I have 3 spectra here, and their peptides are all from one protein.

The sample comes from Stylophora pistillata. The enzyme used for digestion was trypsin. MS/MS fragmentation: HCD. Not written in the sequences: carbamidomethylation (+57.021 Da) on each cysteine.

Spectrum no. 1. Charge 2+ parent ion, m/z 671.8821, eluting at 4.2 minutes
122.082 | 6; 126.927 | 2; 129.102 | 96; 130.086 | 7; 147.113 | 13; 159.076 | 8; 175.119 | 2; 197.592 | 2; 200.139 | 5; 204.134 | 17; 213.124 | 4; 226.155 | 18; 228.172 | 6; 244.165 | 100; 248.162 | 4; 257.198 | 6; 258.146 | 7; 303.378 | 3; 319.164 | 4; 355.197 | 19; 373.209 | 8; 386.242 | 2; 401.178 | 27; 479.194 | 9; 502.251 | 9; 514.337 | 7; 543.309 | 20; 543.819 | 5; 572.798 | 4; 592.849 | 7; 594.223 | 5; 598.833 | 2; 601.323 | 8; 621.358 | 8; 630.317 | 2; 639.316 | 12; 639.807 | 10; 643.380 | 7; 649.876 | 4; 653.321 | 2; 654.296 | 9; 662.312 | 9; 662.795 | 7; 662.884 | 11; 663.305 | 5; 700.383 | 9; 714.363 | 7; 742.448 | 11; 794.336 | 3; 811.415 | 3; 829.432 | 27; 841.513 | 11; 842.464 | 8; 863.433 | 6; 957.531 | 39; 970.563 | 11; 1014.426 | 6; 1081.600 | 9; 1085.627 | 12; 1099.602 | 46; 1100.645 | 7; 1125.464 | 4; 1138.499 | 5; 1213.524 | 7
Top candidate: TGVKKEVVEEPK
Estimated probability: 99%
Annotated peaks: y1+ 147.113 | y2+ 244.165 | y3+ 373.209 | y4+ 502.251 | y5+ 601.323 | y6+ 700.383 | y7+ 829.432 | y8+ 957.531 | y9+ 1085.627 | y9++ 543.309 | y10++ 592.849 | y11++ 621.358 | b2+ 159.076 | b3+ 258.146 | b4+ 386.242 | b5+ 514.337 | b6+ 643.380 | b7+ 742.448 | b8+ 841.513 | b9+ 970.563 | b10+ 1099.602 | b11++ 598.833 | y1-H2O+ 129.102 | y1-NH3+ 130.086 | y2-H2O+ 226.155 | y3-H2O+ 355.197 | y7-H2O+ 811.415 | b10-H2O+ 1081.600 | p-H2O++ 662.884 | internal VK 228.172 | internal KK 257.198

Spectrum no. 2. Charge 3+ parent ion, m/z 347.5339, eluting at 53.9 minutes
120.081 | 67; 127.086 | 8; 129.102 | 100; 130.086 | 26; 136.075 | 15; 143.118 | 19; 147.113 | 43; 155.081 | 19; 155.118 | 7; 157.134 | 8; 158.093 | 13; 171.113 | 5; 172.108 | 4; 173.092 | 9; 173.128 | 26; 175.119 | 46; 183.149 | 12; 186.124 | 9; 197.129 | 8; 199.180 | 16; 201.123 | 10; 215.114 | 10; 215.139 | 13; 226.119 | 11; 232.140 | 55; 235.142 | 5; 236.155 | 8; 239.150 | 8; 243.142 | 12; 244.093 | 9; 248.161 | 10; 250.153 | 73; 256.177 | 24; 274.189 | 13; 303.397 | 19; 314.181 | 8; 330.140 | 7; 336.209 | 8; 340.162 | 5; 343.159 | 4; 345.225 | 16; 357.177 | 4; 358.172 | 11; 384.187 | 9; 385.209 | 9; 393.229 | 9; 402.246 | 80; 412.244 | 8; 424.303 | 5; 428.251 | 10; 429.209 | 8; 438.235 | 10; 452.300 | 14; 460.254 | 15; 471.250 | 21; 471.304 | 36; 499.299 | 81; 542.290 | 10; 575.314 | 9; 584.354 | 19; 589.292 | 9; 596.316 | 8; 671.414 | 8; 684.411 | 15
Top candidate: NKDLAPGIGR
Estimated probability: 99%
Annotated peaks: y1+ 175.119 | y2+ 232.140 | y3+ 345.225 | y4+ 402.246 | y5+ 499.299 | y5++ 250.153 | b2+ 243.142 | b3+ 358.172 | b5+ 542.290 | y1-NH3+ 158.093 | y2-NH3+ 215.114 | b2-NH3+ 226.119 | b3-H2O+ 340.162 | internal KDLA 428.251

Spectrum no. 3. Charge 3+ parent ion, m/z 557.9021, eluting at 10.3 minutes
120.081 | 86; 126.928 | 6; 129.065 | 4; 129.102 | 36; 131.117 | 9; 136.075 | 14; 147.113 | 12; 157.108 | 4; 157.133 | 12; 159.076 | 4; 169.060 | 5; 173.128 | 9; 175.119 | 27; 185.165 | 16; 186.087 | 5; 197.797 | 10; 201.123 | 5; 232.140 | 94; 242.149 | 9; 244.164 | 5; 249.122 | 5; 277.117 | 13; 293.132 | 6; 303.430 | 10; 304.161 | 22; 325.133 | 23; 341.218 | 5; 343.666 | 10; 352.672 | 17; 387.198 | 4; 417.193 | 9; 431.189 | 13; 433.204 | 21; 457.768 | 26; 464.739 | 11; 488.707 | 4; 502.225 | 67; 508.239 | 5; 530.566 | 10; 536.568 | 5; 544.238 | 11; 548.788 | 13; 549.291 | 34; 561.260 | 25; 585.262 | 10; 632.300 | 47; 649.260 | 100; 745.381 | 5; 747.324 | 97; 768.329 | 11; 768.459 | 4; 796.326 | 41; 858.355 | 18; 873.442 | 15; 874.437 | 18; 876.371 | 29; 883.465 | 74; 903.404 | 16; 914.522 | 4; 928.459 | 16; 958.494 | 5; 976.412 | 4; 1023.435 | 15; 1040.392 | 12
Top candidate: RTEDM(ox)FEDAQEER
Estimated probability: 99%
Annotated peaks: y1+ 175.119 | y2+ 304.161 | y3+ 433.204 | y4+ 561.260 | y5+ 632.300 | y6+ 747.324 | y7+ 876.371 | y8+ 1023.435 | b3+ 387.198 | b4+ 502.225 | b5+ 649.260 | b5++ 325.133 | b6+ 796.326 | b8+ 1040.392 | y1-H2O+ 157.108 | y4-NH3+ 544.238 | y7-H2O+ 858.355 | b5-CH4SO+ 585.262 | a6+ 768.329 | p-CH4SO+++ 536.568 | internal FE-CO 249.122 | internal FE 277.117 | imm. F 120.081

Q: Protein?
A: Large ribosomal subunit protein eL6 (RPL6, A0A2B4S5U2).

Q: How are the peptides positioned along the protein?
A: NKDLAPGIGR (9-18), TGVKKEVVEEPK (36-47), RTEDMFEDAQEER (179-191).

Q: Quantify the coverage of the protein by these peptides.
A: Sequence coverage is 15% (35 of 239 residues).